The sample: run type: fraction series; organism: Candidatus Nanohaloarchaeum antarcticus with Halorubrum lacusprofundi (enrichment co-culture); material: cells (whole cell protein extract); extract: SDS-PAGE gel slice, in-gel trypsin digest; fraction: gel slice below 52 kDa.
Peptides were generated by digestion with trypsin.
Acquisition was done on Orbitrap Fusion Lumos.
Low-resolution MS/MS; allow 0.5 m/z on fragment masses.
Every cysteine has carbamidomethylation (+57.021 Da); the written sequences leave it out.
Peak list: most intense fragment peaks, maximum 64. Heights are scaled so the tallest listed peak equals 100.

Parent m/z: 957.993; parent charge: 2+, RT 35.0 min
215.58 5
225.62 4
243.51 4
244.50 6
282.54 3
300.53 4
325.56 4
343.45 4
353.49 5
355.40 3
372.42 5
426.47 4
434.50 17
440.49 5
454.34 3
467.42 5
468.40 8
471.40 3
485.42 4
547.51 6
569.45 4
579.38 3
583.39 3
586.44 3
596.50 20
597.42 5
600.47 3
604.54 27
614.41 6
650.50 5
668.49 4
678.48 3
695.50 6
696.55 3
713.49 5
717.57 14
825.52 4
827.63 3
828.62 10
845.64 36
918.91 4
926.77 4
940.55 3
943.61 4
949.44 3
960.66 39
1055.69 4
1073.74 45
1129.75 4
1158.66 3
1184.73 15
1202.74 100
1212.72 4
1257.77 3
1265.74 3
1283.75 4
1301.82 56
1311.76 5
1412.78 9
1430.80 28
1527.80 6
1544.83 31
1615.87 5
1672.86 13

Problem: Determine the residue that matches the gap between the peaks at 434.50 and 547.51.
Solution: The residue mass of leucine or isoleucine (L/I) is 113.08, which matches the gap of 113.01.

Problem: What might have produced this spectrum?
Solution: ELGANEVELDQLGIGTTR [0.99]

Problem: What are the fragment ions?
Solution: 1202.74 -> y11, 1301.82 -> y12, 1073.74 -> y10, 960.66 -> y9, 845.64 -> y8, 1544.83 -> y14, 1430.80 -> y13, 604.54 -> y6, 596.50 -> b6-18, 434.50 -> y4, 1184.73 -> y11-18, 717.57 -> y7, 1672.86 -> y16, 828.62 -> y8-17, 1412.78 -> y13-18, 468.40 -> b5-17, 614.41 -> b6, 1527.80 -> y14-17, 547.51 -> y5, 695.50 -> b7-18, 467.42 -> b5-18, 1311.76 -> b12, 713.49 -> b7, 1615.87 -> y15, 343.45 -> a4, 485.42 -> b5, 825.52 -> b8-17, 943.61 -> y9-17, 1055.69 -> y10-18, 827.63 -> y8-18